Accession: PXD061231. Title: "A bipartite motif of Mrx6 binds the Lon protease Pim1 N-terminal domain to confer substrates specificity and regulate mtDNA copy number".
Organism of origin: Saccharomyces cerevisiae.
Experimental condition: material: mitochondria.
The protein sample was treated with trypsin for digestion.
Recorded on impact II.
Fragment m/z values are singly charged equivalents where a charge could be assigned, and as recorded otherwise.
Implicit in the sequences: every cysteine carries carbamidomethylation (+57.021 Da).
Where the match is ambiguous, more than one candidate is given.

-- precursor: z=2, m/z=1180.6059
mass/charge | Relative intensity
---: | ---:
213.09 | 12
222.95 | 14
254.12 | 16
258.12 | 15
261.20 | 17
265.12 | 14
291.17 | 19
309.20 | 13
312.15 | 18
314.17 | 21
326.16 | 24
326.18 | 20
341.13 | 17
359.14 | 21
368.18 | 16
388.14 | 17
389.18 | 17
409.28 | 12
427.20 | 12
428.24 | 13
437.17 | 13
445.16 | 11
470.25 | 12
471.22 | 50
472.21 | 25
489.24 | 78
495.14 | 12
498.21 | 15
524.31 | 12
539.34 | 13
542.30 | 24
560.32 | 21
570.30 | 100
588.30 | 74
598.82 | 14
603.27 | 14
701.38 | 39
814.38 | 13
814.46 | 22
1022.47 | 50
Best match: [Gln->pyro-Glu]-QLYTVLIVNPDVPDLSNDSFK (fairly confident)
Modified residues: cyclisation to pyroglutamate on the N-terminus | Chemical formula: C108H166N24O35 | Error: +1.1 ppm | Share of listed intensity explained: 48% | Bonds covered: 5 of 20 | Species: Saccharomyces cerevisiae | Measured neutral mass: 2359.197 Da
Fragment assignments: internal YT 265.12, b4-H2O 471.22, b4-NH3 472.21, b4 489.24, b5-H2O 570.30, b5 588.30, b6 701.38, b7 814.46, y9 1022.47